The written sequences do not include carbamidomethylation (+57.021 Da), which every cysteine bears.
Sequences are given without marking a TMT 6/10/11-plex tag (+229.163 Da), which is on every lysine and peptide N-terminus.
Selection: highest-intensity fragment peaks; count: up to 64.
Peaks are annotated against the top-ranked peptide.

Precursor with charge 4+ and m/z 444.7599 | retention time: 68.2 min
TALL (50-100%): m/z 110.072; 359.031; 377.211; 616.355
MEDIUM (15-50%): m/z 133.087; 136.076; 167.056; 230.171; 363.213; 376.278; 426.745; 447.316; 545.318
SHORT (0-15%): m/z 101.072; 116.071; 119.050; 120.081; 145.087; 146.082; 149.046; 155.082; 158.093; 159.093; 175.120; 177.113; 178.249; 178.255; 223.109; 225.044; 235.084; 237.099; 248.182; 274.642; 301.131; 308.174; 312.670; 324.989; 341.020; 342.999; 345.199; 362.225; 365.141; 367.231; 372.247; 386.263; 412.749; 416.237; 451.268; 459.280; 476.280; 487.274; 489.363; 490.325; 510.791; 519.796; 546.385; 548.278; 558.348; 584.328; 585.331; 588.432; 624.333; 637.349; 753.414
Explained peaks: 376.278 y1 | 447.316 y2 | 545.318 b3 | 616.355 b4 | 753.414 b5 | 377.211 b5++ | 426.745 b6++ | 476.280 b7++ | 519.796 b8++ | 558.348 y3-NH3 | 510.791 b8-H2O++ | 308.174 internal AHV | 101.072 Q immonium | 110.072 H immonium | 136.076 Y immonium | 230.171 cleaved tag
Potential peptides: {"TVDAHVVSYQAK": "firm, 99%"}
PTMs: only the fixed ones
Error: +6.8 ppm
Share of listed intensity explained: 52%
Backbone bonds with an ion: 8 of 11
Protein's organism: Desulfitobacterium hafniense
Observed mass: 1775.010 Da
Stretches of unproven order: T1-D3, Y9-Q10

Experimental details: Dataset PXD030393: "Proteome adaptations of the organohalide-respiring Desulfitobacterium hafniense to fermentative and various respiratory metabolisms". Sampled organism(s): Desulfitobacterium hafniense DCB-2. Experimental condition: strain: DCB-2; material: cells; extract: OFF-Gel peptide fraction; fraction: 09. Proteins were proteolysed with trypsin. Fragmentation by HCD; spectra measured on Orbitrap Fusion Lumos.